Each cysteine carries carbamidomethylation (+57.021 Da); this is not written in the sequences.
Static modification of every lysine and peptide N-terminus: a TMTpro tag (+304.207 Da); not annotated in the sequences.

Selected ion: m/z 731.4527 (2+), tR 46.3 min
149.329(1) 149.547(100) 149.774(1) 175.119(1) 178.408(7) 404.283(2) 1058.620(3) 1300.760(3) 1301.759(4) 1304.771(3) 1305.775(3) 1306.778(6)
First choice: VLVTETQVIR (confidence 60%); anything else (confidence 40%)
Measured neutral mass: 1460.891 Da
Peak identities: 1058.620: y9; 404.283: b1; 175.119: y1

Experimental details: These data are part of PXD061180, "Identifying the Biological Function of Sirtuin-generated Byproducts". The sample originates from Homo sapiens. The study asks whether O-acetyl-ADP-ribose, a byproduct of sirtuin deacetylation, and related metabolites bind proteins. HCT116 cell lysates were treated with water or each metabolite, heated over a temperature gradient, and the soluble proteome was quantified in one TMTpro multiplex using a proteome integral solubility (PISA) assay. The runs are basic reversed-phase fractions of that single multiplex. Sample conditions: strain: HCT116; material: cell lysate; extract: soluble fraction after 48-58 °C heat gradient; multiplexed treatments: water control, O-acetyl-ADP-ribose, ADP-ribose, nicotinamide, NAD, AMP (1 mM each). Proteins were proteolysed with trypsin. How were the spectra acquired? On Orbitrap Fusion Lumos, using HCD.